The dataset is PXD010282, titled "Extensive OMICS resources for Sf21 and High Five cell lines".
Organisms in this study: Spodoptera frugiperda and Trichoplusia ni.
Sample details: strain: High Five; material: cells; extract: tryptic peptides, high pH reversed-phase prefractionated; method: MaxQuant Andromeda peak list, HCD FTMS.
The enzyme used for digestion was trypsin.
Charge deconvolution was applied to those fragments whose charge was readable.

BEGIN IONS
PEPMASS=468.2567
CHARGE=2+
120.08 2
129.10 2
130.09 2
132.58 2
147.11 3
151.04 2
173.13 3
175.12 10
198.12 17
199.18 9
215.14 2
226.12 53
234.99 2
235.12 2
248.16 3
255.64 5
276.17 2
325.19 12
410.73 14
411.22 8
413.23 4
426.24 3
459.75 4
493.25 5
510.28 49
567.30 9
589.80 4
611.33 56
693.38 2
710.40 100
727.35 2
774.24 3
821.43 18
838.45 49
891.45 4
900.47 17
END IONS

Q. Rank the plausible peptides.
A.
1) PQVTPHTR - 0.99

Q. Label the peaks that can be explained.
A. 175.12 y1 +R, 276.17 y2 +T, 413.23 y3 +H, 510.28 y4 +P, 255.64 y4^2, 611.33 y5 +T, 710.40 y6 +V, 838.45 y7 +Q, 226.12 b2 +PQ, 325.19 b3 +V, 426.24 b4 +T, 493.25 y4-NH3, 821.43 y7-NH3, 410.73 y7-H2O^2, 411.22 y7-NH3^2, 198.12 a2, 235.12 int PH